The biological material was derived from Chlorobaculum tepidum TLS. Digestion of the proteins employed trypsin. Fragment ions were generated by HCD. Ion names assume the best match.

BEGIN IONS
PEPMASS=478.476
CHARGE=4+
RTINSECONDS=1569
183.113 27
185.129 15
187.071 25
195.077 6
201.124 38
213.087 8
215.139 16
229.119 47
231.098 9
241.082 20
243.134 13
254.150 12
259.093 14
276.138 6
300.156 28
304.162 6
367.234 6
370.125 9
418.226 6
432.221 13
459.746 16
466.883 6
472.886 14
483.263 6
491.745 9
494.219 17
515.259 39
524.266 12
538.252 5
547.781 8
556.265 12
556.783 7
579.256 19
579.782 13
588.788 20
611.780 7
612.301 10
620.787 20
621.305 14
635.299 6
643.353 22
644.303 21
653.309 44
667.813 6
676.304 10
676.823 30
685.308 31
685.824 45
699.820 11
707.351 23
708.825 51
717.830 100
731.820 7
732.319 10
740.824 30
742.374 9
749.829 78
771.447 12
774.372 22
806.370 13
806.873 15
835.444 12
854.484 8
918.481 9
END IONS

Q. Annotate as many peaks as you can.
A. 304.162 y2; 432.221 y3; 579.256 y4; 707.351 y5; 835.444 y6; 418.226 y6^2; 491.745 y7^2; 556.265 y8^2; 620.787 y9^2; 685.308 y10^2; 749.829 y11^2; 806.370 y12^2; 229.119 b2; 300.156 b3; 515.259 y4-CH4SO; 643.353 y5-CH4SO; 771.447 y6-CH4SO; 918.481 y7-CH4SO; 459.746 y7-CH4SO^2; 588.788 y9-CH4SO^2; 611.780 y9-H2O^2; 676.304 y10-H2O^2; 717.830 y11-CH4SO^2; 740.824 y11-H2O^2; 774.372 y12-CH4SO^2; 524.266 b5-H2O; 653.309 b6-H2O; 731.820 b12-NH3^2; 201.124 a2; 732.319 b12-NH3^2 iso1; 806.873 y12^2 iso1

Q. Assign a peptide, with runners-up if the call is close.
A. LDAIEEEEM[Oxidation]KKM[Oxidation]QER
Estimated probability: 99%
Close rivals: none

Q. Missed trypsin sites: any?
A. Yes, 2: after K10 and K11.

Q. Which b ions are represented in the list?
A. b2 and b3.